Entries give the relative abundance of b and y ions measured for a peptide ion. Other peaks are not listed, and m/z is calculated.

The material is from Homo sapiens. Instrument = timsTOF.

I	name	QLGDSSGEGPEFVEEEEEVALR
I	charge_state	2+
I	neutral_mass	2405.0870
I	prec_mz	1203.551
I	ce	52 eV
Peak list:
359.240,"100" [y3] 587.351,"54" [y5] 716.394,"93" [y6] 845.436,"86" [y7] 1103.521,"51" [y9]
1204.512,"67" [b12] 1349.658,"11" [y11] 1632.775,"44" [y14]

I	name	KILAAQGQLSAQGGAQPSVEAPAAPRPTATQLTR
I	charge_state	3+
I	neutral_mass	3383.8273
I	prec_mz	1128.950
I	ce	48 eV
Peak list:
497.345,"100" [b5] 606.346,"44" [y11^2+] 625.403,"35" [b6] 690.391,"45" [y13^2+] 725.910,"52" [y14^2+]
761.920,"60" [b16^2+] 810.483,"46" [b8] 883.481,"61" [y17^2+] 1123.100,"77" [b24^2+] 1231.641,"26" [y25^2+]
1288.183,"45" [y26^2+] 1380.723,"32" [y28^2+]

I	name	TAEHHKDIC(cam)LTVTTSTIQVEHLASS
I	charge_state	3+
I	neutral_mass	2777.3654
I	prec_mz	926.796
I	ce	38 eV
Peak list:
514.262,"23" [y5] 576.253,"46" [b5] 603.290,"62" [b10^2+] 643.305,"42" [y6] 653.814,"66" [b11^2+]
687.349,"59" [y13^2+] 703.348,"8" [b12^2+] 704.347,"37" [b6] 742.373,"100" [y7] 753.872,"88" [b13^2+]
804.396,"30" [b14^2+] 847.912,"54" [b15^2+] 932.458,"40" [b8] 954.978,"52" [b17^2+] 983.516,"38" [y9]
1019.007,"55" [b18^2+] 1068.541,"48" [b19^2+] 1084.563,"33" [y10] 1293.653,"40" [b23^2+] 1373.691,"45" [y13]
1405.689,"25" [b12]

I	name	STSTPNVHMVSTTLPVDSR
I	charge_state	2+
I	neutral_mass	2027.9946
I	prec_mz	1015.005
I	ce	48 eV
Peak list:
377.167,"35" [b4] 573.299,"71" [y5] 588.262,"82" [b6] 686.383,"72" [y6] 824.390,"34" [b8]
955.430,"94" [b9] 975.511,"24" [y9] 1205.620,"100" [y11] 1242.578,"67" [b12]

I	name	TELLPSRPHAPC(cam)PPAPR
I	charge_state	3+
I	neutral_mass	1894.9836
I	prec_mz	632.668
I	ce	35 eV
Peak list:
231.098,"38" [b2] 344.182,"23" [b3] 397.703,"49" [y7^2+] 399.229,"100" [b7^2+] 457.266,"24" [b4]
537.314,"38" [y5] 600.330,"27" [b11^2+] 628.327,"4" [y11^2+] 671.844,"18" [y12^2+] 697.345,"42" [y6]
720.370,"39" [y13^2+] 776.912,"24" [y14^2+] 777.398,"32" [b14^2+] 794.398,"12" [y7] 797.452,"19" [b7]
833.454,"34" [y15^2+] 897.975,"13" [y16^2+] 1031.563,"6" [b9]

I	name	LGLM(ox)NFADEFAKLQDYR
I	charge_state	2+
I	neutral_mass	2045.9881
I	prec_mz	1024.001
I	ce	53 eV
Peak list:
545.275,"80" [b5] 822.447,"33" [y6] 893.484,"49" [y7] 1007.450,"43" [b9] 1040.552,"91" [y8]
1284.622,"100" [y10]

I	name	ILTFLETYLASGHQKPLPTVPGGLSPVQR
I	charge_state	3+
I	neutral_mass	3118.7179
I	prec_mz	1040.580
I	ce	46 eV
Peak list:
475.292,"34" [b4] 586.331,"25" [y5] 588.376,"4" [b5] 604.343,"100" [y12^2+] 818.466,"12" [b7]
910.510,"35" [y9] 957.030,"25" [b17^2+] 978.045,"37" [y19^2+] 1009.579,"39" [y10] 1070.105,"25" [y21^2+]
1094.613,"36" [b9] 1110.627,"9" [y11] 1151.637,"22" [y22^2+] 1252.682,"32" [b11] 1266.682,"46" [y24^2+]
1267.704,"16" [b24^2+]

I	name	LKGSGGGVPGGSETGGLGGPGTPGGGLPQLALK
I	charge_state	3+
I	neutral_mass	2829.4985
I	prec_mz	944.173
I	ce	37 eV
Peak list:
242.186,"59" [b2] 653.380,"55" [y14^2+] 656.373,"34" [b8] 669.429,"31" [y6] 763.384,"20" [b19^2+]
795.454,"24" [y18^2+] 890.945,"42" [b22^2+] 996.493,"82" [b25^2+] 1050.631,"46" [y11] 1081.545,"100" [b27^2+]
1088.074,"36" [y25^2+] 1298.634,"42" [b16]

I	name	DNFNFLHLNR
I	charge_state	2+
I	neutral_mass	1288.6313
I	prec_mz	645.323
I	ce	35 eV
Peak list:
402.246,"57" [y3] 491.188,"62" [b4] 539.305,"62" [y4] 652.389,"63" [y5] 751.341,"47" [b6]
799.457,"100" [y6] 913.500,"21" [y7] 1060.569,"9" [y8] 1115.527,"47" [b9]

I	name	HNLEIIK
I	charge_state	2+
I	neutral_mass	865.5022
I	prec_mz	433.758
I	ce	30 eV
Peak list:
252.109,"14" [b2] 365.193,"29" [b3] 373.281,"9" [y3] 494.236,"100" [b4] 502.324,"15" [y4]
607.320,"69" [b5] 615.408,"15" [y5] 720.404,"15" [b6] 729.451,"20" [y6]